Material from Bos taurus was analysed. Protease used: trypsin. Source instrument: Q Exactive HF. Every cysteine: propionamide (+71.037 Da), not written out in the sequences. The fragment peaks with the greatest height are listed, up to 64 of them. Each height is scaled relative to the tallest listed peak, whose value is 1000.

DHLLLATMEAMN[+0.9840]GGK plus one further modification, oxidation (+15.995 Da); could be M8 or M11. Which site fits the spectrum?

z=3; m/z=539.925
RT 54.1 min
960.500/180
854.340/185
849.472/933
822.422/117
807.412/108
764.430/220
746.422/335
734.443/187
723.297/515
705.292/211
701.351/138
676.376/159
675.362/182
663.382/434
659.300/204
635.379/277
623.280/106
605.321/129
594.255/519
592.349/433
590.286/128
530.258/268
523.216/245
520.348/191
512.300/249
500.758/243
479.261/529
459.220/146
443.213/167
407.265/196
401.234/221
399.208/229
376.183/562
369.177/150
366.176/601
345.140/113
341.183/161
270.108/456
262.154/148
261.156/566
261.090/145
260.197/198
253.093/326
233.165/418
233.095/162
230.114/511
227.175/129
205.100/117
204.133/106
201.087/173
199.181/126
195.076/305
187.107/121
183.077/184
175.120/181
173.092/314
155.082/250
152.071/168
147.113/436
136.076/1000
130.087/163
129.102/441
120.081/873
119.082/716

The modification is on M11: DHLLLATMEAM[+15.9949]N[+0.9840]GGK. The assignment to M11 agrees with y5 at 523.216, y6 at 594.255 and y7 at 723.297, while the assignment to M8 does not.

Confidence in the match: secure
Assigned peaks: b3 = 366.176, y3 = 261.156, y4 = 376.183, b4 = 479.261, y6 = 594.255, y7 = 723.297, y1-H2O = 129.102, y1 = 147.113, b6 = 663.382, b5 = 592.349, b7-H2O = 746.422, b2 = 253.093, y6-CH4SO = 530.258, y5 = 523.216, b7 = 764.430, y7-H2O = 705.292, y7-CH4SO = 659.300, y8 = 854.340, y1-NH3 = 130.087, y5-CH4SO = 459.220, y2-NH3 = 187.107, y2 = 204.133